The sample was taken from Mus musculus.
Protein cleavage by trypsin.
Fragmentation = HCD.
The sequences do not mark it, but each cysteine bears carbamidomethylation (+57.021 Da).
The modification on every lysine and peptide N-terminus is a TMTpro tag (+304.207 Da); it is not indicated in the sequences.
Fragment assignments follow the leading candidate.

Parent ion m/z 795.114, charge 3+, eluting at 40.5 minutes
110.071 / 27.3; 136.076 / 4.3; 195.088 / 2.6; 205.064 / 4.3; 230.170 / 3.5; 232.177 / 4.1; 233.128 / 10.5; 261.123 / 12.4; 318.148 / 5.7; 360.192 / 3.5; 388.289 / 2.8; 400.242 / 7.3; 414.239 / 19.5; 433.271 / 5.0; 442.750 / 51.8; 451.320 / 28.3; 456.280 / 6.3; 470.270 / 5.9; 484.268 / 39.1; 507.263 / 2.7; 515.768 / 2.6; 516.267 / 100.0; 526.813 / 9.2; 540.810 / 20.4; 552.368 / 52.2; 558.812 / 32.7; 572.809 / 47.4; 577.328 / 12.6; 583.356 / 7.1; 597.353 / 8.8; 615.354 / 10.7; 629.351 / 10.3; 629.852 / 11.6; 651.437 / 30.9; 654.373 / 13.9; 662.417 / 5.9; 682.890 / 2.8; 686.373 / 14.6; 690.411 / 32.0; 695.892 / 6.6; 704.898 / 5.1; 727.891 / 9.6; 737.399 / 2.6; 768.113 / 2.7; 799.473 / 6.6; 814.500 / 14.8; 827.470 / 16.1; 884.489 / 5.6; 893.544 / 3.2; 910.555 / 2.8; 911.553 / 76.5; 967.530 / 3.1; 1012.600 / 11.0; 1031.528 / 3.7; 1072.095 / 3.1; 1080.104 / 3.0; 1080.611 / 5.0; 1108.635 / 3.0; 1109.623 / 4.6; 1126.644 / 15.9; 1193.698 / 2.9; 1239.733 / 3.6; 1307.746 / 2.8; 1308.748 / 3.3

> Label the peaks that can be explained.
y1 +K (451.320), y2 +T (552.368), y3 +V (651.437), y4 +Y (814.500), y5 +P (911.553), y5++ (456.280), y6 +T (1012.600), y7 +N (1126.644), y8 +I (1239.733), b1 +Q (433.271), b3 +GS (577.328), b4 +L (690.411), b5 +H (827.470), b5++ (414.239), b6 +G (884.489), b6++ (442.750), b7 +M[Oxidation] (1031.528), b7++ (516.267), b8++ +L (572.809), b9++ +I (629.351), b10++ +N (686.373), y5-H2O (893.544), y7-H2O (1108.635), y7-NH3 (1109.623), y15-NH3++ (967.530), b7-H2O++ (507.263), b8-CH4SO (1080.611), b9-CH4SO (1193.698), b10-CH4SO (1307.746), b11-H2O++ (727.891), a4 (662.417), a5 (799.473), HG internal (195.088), GM[Oxidation] internal (205.064), PY-CO internal (233.128), PY internal (261.123), GM[Oxidation]L internal (318.148), PYV internal (360.192), immonium H (110.071), immonium Y (136.076), b9++ 13C (629.852), b10-CH4SO 13C (1308.748)

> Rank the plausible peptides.
* QGSLHGM[Oxidation]LINTPYVTK: high

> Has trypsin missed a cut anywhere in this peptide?
No missed sites.

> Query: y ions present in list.
y1, y2, y3, y4, y5, y6, y7 and y8.

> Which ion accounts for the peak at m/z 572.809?
The peak at m/z 572.809 belongs to b8++, i.e. the first 8 residues (QGSLHGML), charge 2+.